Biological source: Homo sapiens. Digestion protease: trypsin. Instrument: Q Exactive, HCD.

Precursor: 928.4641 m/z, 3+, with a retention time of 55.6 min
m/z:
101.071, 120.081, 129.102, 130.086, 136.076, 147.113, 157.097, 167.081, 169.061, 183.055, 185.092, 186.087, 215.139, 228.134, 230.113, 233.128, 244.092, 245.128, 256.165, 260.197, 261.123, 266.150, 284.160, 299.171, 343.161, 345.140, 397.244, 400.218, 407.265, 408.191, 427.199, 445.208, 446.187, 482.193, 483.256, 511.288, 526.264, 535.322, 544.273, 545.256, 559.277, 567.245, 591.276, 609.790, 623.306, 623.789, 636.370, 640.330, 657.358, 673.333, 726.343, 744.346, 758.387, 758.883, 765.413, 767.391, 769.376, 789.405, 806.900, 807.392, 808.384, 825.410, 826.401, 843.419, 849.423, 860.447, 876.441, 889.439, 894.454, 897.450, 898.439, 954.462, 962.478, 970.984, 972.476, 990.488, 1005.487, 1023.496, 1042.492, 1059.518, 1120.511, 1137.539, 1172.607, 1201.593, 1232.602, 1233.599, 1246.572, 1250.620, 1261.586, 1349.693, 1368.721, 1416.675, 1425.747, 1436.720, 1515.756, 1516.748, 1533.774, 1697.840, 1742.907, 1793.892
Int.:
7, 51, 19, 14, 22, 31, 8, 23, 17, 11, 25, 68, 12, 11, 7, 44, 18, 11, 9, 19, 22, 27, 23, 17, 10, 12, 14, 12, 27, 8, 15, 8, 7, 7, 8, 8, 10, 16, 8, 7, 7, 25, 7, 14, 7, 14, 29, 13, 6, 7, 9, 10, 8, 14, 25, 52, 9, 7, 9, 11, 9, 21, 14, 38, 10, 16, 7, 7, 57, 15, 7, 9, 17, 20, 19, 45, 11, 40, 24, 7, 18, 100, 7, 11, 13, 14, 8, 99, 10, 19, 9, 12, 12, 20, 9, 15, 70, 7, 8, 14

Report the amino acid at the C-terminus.
Lysine [K].

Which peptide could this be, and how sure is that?
#1 GQLTTDQVFPYPSVLNEEQ[Deamidated]TQFLK: near certain, 99%

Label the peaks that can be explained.
101.07: imm. Q; 120.08: imm. F; 129.10: y1-H2O; 130.09: y1-NH3; 136.08: imm. Y; 147.11: y1; 157.10: internal PS-CO; 167.08: internal PS-H2O; 169.06: b2-NH3; 185.09: internal PS; 186.09: b2; 215.14: internal LT; 228.13: internal QV; 230.11: internal TQ; 233.13: internal PY-CO; 244.09: internal DQ; 245.13: internal FP; 260.20: y2; 261.12: internal PY; 266.15: internal PSV-H2O; 284.16: internal PSV; 299.17: b3; 343.16: internal DQV; 345.14: internal TDQ; 397.24: internal PSVL; 400.22: b4; 407.27: y3; 408.19: internal FPY; 445.21: internal PYPS; 446.19: internal TTDQ; 483.26: b5-H2O; 511.29: internal PSVLN; 535.32: y4; 544.27: internal PYPSV; 636.37: y5; 640.33: internal PSVLNE; 657.36: internal PYPSVL; 726.34: b7-H2O; 744.35: b7; 758.39: y13-H2O 2+; 758.88: y13-NH3 2+; 765.41: y6; 767.39: y13 2+; 825.41: b8-H2O; 843.42: b8; 876.44: y7-H2O; 894.45: y7; 897.45: y15 2+; 962.48: y16-NH3 2+; 970.98: y16 2+; 972.48: b9-H2O; 990.49: b9; 1005.49: y8-H2O; 1023.50: y8; 1120.51: y9-NH3; 1137.54: y9; 1232.60: b11-H2O; 1233.60: b11-H2O isotope; 1349.69: y11; 1416.68: b13-H2O; 1436.72: y12; 1515.76: b14-H2O; 1516.75: b14-H2O isotope; 1793.89: y15

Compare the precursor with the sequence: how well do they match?
The m/z should be 928.4640 in theory, so the error is +0.1 ppm.